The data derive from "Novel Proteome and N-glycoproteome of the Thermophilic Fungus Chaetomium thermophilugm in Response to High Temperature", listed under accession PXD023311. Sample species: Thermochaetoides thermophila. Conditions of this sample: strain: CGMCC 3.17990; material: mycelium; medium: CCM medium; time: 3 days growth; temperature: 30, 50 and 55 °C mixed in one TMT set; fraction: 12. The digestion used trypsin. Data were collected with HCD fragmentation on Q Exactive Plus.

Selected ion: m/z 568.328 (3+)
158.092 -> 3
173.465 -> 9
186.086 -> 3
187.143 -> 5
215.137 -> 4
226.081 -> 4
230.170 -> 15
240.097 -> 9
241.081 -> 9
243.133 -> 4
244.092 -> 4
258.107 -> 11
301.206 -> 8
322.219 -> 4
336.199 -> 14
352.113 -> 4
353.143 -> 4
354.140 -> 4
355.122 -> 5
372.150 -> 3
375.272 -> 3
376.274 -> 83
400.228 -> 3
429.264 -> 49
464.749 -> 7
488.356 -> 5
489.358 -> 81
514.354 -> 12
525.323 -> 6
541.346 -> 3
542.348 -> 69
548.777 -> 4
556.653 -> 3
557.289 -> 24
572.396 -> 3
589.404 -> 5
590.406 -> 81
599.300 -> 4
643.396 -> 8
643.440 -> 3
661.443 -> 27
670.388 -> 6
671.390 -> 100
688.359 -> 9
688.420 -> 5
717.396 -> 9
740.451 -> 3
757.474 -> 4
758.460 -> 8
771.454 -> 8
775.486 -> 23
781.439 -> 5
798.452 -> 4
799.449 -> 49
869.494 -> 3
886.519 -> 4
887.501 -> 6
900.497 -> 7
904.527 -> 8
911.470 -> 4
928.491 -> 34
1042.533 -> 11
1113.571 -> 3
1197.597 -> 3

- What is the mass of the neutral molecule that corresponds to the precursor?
  Take the m/z, subtract 1.00728, multiply what remains by 3, and you get 1701.962 Da.

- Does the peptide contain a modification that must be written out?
  Yes. What should be reported: a TMT 6/10/11-plex tag on the N-terminus and a TMT 6/10/11-plex tag on K11.

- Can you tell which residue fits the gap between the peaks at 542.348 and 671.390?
  gap=129.042; residue=glutamate (E); residue mass=129.043

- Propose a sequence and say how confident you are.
  1. [+229.1629]-AQLEQENATLK[+229.1629] (confidence 0.99)

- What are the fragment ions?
  - 376.274: y1
- 489.358: y2
- 590.406: y3
- 661.443: y4
- 775.486: y5
- 904.527: y6
- 301.206: b1
- 429.264: b2
- 542.348: b3
- 671.390: b4
- 799.449: b5
- 928.491: b6
- 1042.533: b7
- 1113.571: b8
- 572.396: y3-18
- 322.219: y4-18^2
- 757.474: y5-18
- 758.460: y5-17
- 886.519: y6-18
- 887.501: y6-17
- 525.323: b3-17
- 781.439: b5-18
- 911.470: b6-17
- 1197.597: b9-17
- 514.354: a3
- 643.396: a4
- 771.454: a5
- 900.497: a6
- 158.092: internal NA-28
- 186.086: internal NA
- 187.143: internal TL-28
- 215.137: internal TL
- 226.081: internal EN-18
- 240.097: internal EQ-18
- 243.133: internal LE
- 244.092: internal EN
- 258.107: internal EQ
- 354.140: internal QEN-18
- 372.150: internal QEN
- 230.170: cleaved tag

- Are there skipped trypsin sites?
  None present.